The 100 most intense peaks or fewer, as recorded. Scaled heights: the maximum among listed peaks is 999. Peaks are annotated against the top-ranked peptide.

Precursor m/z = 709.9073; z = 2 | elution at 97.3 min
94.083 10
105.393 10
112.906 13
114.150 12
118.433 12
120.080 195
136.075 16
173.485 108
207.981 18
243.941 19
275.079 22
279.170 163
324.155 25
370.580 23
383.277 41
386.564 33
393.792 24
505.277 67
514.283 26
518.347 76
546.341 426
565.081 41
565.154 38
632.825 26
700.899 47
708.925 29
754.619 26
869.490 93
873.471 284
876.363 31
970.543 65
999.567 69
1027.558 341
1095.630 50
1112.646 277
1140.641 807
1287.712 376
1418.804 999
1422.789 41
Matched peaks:
  279.170 y_2 +FL
  873.471 y_8
  383.277 b_3 +RLL
  546.341 b_4 +Y
  869.490 b_7 +PPE
  970.543 b_8 +T
  1027.558 b_9 +G
  514.283 b_9(2+)
  1140.641 b_10 +L
  1287.712 b_11 +F
  505.277 b_9-18(2+)
  518.347 a_4
  999.567 a_9
  1112.646 a_10
  700.899 precursor-18(2+)
  1418.804 precursor
  324.155 int. PPE
  120.080 immonium F
  136.075 immonium Y
Sequence: RLLYPPETGLFL
Chance of being right: 99%
Modifications: none | Formula: C69H107N15O17 | Theoretical neutral mass: 1417.7969 Da | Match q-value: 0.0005 | Species: Homo sapiens | Observed mass: 1417.800 Da

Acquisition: The specimen is from Homo sapiens. Conditions of this sample: run type: fraction series; strain: SK-N-MC expressing HLA-A*02:01; material: cells; health: Ewing sarcoma; treatment: untreated; extract: HLA class I peptides (bb7.2 immunoprecipitation); fraction: 3. Protease treatment was omitted before the peptides were measured. Which instrument? Orbitrap Fusion.